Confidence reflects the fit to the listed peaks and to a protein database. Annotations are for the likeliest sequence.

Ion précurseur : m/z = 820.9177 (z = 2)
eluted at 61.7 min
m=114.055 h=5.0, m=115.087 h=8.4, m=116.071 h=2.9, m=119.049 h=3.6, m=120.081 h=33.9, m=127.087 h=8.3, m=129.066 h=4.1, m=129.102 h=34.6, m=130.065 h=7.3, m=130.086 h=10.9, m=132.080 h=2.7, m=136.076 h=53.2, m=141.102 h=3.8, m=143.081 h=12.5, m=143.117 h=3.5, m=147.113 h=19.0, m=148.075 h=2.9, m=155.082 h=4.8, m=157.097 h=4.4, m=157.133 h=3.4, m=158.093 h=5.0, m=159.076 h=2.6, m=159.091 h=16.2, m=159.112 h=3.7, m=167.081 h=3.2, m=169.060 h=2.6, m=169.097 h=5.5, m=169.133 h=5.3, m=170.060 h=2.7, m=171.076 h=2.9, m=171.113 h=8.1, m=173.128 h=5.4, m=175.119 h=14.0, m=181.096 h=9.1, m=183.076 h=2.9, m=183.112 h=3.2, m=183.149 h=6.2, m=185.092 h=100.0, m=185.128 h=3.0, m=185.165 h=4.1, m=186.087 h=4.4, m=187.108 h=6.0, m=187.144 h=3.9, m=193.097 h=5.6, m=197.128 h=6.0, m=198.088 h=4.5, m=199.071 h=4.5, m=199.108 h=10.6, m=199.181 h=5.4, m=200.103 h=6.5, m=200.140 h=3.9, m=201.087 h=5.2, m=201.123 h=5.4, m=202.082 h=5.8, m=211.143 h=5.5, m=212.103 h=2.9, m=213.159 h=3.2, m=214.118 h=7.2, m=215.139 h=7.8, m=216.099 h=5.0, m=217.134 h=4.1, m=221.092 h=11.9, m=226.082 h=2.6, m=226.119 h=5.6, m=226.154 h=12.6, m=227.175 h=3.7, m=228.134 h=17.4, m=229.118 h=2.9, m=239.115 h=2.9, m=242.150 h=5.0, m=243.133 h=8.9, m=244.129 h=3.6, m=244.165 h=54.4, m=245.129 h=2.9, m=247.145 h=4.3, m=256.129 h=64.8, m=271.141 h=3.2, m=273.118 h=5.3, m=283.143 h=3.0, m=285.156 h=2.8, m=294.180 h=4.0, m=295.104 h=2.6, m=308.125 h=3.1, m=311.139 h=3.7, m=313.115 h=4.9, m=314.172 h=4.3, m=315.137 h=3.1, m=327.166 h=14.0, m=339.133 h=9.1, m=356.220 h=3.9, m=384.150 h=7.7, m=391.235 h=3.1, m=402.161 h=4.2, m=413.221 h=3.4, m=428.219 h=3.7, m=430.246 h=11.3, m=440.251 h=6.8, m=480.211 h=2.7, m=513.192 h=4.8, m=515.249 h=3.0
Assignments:
147.113	y1 +K
244.165	y2 +P
430.246	y3 +W
114.055	b1 +(+42.01)-A
185.092	b2 +A
256.129	b3 +A
327.166	b4 +A
129.102	y1-H2O
130.086	y1-NH3
226.154	y2-H2O
413.221	y3-NH3
167.081	b2-H2O
157.097	a2
228.134	a3
214.118	int(AAA)
271.141	int(AAQ)
273.118	int(SNA)
314.172	int(AEL)
356.220	int(ELL)
402.161	int(SNAE)
159.091	imm W
Match: (+42.01)-AAAAQSNAELLEWPK
ID confidence: fairly confident, 95%
Chemical formula: C73H113N19O24
Matched intensity: 46%
Bond coverage: 7 of 14
Observed mass: 1639.821 Da
Order not shown by the fragments: Q5-E12

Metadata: Digestion: trypsin. The fragmentation method was HCD.